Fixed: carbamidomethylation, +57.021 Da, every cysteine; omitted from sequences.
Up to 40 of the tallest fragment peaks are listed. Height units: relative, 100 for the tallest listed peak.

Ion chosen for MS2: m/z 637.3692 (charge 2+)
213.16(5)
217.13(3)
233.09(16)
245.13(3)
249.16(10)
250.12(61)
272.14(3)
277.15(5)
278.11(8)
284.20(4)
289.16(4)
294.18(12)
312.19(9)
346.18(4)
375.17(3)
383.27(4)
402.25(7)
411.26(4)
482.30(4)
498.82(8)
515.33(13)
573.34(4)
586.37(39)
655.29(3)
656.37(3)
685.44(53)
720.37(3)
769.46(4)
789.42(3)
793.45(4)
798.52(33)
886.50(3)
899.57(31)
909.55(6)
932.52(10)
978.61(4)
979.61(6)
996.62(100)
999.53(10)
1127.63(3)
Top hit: NYPTIVALLNR, near certain
Molecular formula: C58H96N16O16
Matched intensity: 79%
Bonds covered: 8 of 10
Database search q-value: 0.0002
Neutral mass: 1272.724 Da
Stretches of unproven order: N1-Y2, N10-R11
Fragment assignments: y2 = 289.16, y3 = 402.25, y4 = 515.33, y5 = 586.37, y6 = 685.44, y7 = 798.52, y8 = 899.57, y9 = 996.62, y9++ = 498.82, b2 = 278.11, b3 = 375.17, y2-NH3 = 272.14, y9-H2O = 978.61, a2 = 250.12, internal IV = 213.16, internal IVA = 284.20, internal PTI-H2O = 294.18, internal PTI = 312.19, internal PTIV = 411.26, internal PTIVA = 482.30

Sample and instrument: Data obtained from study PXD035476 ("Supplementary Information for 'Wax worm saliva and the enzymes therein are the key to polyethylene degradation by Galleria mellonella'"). The sample derives from Galleria mellonella. Conditions of this sample: material: saliva; time: larva; medium: beeswax. Digestion enzyme: trypsin. Instrument for these spectra: Q Exactive HF.